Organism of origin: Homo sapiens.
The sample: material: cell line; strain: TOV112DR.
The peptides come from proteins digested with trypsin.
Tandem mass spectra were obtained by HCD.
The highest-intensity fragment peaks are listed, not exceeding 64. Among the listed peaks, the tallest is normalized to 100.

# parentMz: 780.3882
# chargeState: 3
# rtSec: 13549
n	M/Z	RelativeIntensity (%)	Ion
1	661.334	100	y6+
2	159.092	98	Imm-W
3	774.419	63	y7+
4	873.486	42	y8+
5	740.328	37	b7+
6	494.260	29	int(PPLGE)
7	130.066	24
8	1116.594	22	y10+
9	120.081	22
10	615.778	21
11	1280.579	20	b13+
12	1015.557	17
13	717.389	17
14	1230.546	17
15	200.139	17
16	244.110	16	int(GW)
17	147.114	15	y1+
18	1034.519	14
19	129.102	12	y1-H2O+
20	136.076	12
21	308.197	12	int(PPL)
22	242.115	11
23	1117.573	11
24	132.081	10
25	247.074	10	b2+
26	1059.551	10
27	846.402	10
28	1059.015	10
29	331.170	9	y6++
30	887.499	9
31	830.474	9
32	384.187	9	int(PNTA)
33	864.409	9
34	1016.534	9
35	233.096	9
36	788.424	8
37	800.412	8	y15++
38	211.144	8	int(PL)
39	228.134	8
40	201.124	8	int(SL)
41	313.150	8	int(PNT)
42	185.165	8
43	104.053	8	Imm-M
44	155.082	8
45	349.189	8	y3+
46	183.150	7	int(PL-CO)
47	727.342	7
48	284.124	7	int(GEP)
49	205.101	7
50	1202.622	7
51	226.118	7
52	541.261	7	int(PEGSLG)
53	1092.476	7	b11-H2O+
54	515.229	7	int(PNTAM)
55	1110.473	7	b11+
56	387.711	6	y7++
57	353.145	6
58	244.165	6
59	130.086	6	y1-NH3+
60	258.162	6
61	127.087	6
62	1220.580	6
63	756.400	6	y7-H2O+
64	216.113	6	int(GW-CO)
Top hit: MDPPLGEPEGSLGWVLPNTAMK 0.90
Calculated monoisotopic mass: 2338.1337 Da | Backbone bonds with an ion: 10 of 21 | Source protein: Ras-related GTP-binding protein B (RRAGB, Q5VZM2) | Position in protein: 19-40 | Protein's organism: Homo sapiens | Order not shown by the fragments: M1-D2, P3-E7, P8-S11, P17-T19, A20-M21